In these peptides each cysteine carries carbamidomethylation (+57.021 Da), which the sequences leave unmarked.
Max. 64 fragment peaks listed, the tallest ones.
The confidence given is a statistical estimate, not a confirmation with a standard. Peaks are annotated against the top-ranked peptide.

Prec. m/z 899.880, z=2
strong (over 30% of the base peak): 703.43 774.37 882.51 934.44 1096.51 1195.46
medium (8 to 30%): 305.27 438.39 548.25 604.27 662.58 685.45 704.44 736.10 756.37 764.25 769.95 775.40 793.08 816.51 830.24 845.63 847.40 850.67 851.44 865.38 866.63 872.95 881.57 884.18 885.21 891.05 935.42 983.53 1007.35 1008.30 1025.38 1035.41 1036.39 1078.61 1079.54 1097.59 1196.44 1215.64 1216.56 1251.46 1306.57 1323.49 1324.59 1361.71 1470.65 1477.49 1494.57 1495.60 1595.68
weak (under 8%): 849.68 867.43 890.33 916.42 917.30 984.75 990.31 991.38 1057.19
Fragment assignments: y7 774.37; y10 1195.46; y8 934.44; y7 isotope 775.40; y10 isotope 1196.44; y9 1035.41; y11 1323.49; parent-18^2+ 891.05; b8 1025.38; b12 1494.57; y5 548.25; y8 isotope 935.42; b8-17 1008.30; b5 604.27; y9 isotope 1036.39; y7-18 756.37; y3 305.27; b7-18 847.40; b6 764.25; y11 isotope 1324.59; b12 isotope 1495.60; b7 865.38; b10 1251.46; b8-18 1007.35; y12 1470.65; b12-17 1477.49; b13 1595.68; y8-18 916.42
Leading candidate: VNDFQCTCPEGWTGK
Conf.: 0.99
Modified residues: only the fixed ones | Calculated monoisotopic mass: 1797.7451 Da | Explained intensity: 49% | Cleavages seen: 9 of 14 | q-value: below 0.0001 | Taxon: Magallana gigas | Measured neutral mass: 1797.745 Da | Order taken from the database: V1-D3, P9-E10, G11-W12, G14-K15

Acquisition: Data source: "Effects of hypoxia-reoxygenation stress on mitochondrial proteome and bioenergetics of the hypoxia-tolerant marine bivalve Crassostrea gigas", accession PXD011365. This one is from Magallana gigas. Recorded for this sample: material: gill mitochondria; extract: phosphoprotein-enriched mitochondrial proteins. The proteins had been digested by trypsin. Fragments were measured at unit resolution, so match them within 0.5 m/z.